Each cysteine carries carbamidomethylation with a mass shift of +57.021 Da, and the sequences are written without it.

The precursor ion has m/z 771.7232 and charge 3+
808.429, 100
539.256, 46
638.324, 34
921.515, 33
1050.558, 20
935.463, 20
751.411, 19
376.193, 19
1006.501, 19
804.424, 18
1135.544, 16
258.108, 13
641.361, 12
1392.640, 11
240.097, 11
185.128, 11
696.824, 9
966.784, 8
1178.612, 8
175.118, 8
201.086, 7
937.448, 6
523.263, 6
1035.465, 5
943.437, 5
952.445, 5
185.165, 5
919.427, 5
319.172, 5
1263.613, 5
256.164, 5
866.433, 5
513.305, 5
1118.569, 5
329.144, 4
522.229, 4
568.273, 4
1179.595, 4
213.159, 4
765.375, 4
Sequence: KAAELGAYMAEQEIGLVYGGSR 0.99
Modifications: none; Elemental formula: C101H161N27O33S; Calculated monoisotopic mass: 2312.1471 Da; Precursor mass error: +0.3 ppm; Matched intensity: 86%; Bond coverage: 15 of 21; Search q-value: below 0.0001; Protein match: Cytokinin riboside 5'-monophosphate phosphoribohydrolase (BATR1942_15220, A0ABM5M1N2); Protein positions: 21-42; Protein's organism: Bacillus atrophaeus
Marked peaks: 175.118 is y1 +R | 319.172 is y3 +GS | 376.193 is y4 +G | 539.256 is y5 +Y | 638.324 is y6 +V | 751.411 is y7 +L | 808.429 is y8 +G | 921.515 is y9 +I | 1050.558 is y10 +E | 1178.612 is y11 +Q | 513.305 is b5 | 641.361 is b7 +GA | 804.424 is b8 +Y | 935.463 is b9 +M | 1006.501 is b10 +A | 1135.544 is b11 +E | 568.273 is b11++ | 1263.613 is b12 +Q | 1392.640 is b13 +E | 696.824 is b13++ | 522.229 is y5-NH3 | 185.165 is int. LV-CO | 201.086 is int. AE | 213.159 is int. LV | 240.097 is int. EQ-H2O | 258.108 is int. EQ | 329.144 is int. AEQ

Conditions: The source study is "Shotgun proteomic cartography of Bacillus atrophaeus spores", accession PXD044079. The sample derives from Bacillus atrophaeus ATCC 9372. Sample details: strain: ATCC 9372; material: spores; extract: SDS-PAGE single band, trypsin digest. Proteins were cut into peptides with trypsin. Acquisition was done on Q Exactive HF.